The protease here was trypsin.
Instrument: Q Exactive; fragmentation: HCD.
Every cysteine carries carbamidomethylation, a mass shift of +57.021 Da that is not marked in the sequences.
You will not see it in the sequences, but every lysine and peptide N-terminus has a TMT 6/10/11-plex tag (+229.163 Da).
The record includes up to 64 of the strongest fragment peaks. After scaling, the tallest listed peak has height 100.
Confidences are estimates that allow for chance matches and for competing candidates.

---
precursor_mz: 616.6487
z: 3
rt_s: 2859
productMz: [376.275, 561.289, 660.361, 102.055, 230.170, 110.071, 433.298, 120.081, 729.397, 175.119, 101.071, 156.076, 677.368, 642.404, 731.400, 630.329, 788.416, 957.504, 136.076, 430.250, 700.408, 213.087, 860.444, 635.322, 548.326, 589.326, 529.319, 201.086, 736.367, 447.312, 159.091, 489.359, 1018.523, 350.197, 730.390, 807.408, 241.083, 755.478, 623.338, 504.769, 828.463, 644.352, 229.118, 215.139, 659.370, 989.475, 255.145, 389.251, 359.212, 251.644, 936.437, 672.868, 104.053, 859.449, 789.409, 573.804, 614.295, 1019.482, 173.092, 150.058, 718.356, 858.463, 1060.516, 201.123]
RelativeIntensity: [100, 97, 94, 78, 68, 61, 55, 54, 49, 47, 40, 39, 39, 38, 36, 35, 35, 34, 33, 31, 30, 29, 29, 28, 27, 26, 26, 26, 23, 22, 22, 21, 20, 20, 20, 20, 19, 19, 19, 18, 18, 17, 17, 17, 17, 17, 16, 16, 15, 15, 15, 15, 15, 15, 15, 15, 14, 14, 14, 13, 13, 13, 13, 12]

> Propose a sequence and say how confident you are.
  EAMVQAEEAAAEITR | highly likely, 90%

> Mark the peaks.
Q immonium 101.071 | E immonium 102.055 | M immonium 104.053 | y1 175.119 | intact tag 230.170 | b1 359.212 | y3 389.251 | b2 430.250 | b3 561.289 | y5 589.326 | y12-H2O++ 635.322 | b4 660.361 | y7 731.400 | y14-H2O++ 736.367 | b5 788.416 | b6 859.449 | y8 860.444 | y9 989.475 | y10 1060.516

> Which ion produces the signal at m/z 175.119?
m/z 175.119: y1, the last residue (R), charge 1+.